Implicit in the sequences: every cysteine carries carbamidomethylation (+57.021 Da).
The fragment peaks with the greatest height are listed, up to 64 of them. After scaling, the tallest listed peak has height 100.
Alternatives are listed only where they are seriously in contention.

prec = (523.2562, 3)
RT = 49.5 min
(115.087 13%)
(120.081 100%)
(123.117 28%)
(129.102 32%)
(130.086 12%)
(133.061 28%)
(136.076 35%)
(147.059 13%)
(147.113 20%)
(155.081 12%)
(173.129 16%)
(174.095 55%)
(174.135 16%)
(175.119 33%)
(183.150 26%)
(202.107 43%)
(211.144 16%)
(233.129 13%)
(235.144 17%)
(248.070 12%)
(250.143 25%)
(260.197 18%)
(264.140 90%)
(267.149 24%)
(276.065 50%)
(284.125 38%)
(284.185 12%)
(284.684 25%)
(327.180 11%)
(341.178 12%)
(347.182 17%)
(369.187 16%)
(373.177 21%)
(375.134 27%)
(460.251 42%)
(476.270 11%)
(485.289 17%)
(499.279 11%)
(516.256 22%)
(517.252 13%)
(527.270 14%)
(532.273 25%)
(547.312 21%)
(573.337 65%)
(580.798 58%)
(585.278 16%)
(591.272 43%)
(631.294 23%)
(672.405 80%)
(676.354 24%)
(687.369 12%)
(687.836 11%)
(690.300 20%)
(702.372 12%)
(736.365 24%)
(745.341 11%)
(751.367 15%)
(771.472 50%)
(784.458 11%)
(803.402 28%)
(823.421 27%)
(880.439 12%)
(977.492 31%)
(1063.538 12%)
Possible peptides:
  RW(kyn)PM(ox)PGFEASELK (prob. 0.80)
  RW(kyn)P(ox)MPGFEASELK (prob. 0.05)
Protein's organism: Ectocarpus siliculosus
Explained peaks, assuming the first: 120.081 -> immonium F; 129.102 -> y1-H2O; 130.086 -> y1-NH3; 147.113 -> y1; 174.095 -> b2^2; 260.197 -> y2; 347.182 -> b2; 373.177 -> b6^2; 476.270 -> y4; 517.252 -> p-H2O^3; 527.270 -> b4-CH4SO; 547.312 -> y5; 591.272 -> b4; 676.354 -> y6; 745.341 -> b6; 823.421 -> y7; 880.439 -> y8; 977.492 -> y9

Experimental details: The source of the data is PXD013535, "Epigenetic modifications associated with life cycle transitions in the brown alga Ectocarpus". The sample originates from Ectocarpus siliculosus. Recorded for this sample: strain: Ec32; material: histones from isolated nuclei; extract: acid-extracted histones, SDS-PAGE gel band, protease digest. Proteolytic enzyme: trypsin. For these measurements the instrument was Q Exactive HF-X and fragmentation was done by HCD.